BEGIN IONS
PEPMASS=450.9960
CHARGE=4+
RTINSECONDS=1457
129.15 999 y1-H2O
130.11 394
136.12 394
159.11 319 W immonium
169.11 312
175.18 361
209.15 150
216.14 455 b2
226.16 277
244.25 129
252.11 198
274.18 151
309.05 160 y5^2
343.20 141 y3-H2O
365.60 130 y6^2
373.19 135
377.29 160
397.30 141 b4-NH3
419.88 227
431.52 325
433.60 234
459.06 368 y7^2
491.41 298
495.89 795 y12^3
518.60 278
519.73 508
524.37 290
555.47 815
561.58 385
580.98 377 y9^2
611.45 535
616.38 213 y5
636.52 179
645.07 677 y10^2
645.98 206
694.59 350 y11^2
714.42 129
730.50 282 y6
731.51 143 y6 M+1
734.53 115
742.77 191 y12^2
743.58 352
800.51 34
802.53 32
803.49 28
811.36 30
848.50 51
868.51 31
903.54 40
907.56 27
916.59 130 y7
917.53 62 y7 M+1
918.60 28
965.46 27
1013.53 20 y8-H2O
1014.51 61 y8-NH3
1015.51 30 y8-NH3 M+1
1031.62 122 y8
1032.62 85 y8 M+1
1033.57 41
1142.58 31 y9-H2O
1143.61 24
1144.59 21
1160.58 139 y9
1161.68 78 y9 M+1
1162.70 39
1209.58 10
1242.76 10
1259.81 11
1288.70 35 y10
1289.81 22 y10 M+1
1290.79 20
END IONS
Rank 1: TNTPVKEDWNVRITK - very high, 99%
PTMs: none
Monoisotopic mass: 1799.9530 Da
Error: +1.1 ppm
Share of listed intensity explained: 45%
Cleavages seen: 9 of 14
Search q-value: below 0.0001
Protein: General transcription factor II-I (Gtf2i, Q9ESZ8)
Organism: Mus musculus
Measured neutral mass: 1799.955 Da
Order not shown by the fragments: T1-N2, V11-K15

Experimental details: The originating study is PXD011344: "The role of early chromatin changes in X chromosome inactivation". The sample is from Mus musculus. Sample details: strain: TX1072 female embryonic stem cell line or derived clone; material: embryonic stem cell nuclear extract; extract: anti-FLAG immunoprecipitation, on-bead digest. Enzyme: trypsin. Fragmentation: HCD; instrument: Orbitrap Fusion. Fragment tolerance: 0.5 m/z.